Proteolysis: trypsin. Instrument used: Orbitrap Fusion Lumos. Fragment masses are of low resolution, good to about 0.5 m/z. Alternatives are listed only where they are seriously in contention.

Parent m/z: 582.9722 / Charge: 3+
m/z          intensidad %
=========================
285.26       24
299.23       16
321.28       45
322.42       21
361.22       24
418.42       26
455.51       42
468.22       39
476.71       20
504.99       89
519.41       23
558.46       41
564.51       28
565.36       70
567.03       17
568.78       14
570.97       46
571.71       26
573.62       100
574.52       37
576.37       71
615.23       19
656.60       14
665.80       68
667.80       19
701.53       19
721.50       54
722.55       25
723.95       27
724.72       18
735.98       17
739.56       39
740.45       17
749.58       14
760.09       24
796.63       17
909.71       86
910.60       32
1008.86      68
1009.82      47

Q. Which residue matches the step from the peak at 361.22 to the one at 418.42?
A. The gap is 57.20, which matches glycine (G), residue mass 57.02.

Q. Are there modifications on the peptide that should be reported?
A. No modification to report.

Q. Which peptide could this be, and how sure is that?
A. TPQQVLEIVYGTGDAR
Confidence in the match: almost certain, 99%

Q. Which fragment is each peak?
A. 299.23 -> a3, 361.22 -> y3, 418.42 -> y4, 455.51 -> b4 or b8++, 476.71 -> y9++, 504.99 -> b9++, 519.41 -> y5, 576.37 -> y6, 615.23 -> b11++, 656.60 -> b12-H2O++, 665.80 -> b12++, 667.80 -> b6, 739.56 -> y7, 740.45 -> y7 M+1, 796.63 -> b7, 909.71 -> b8, 910.60 -> b8 M+1, 1008.86 -> b9, 1009.82 -> b9 M+1

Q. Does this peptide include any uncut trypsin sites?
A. None were missed.

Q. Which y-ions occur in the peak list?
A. y3, y4, y5, y6, y7 and y9.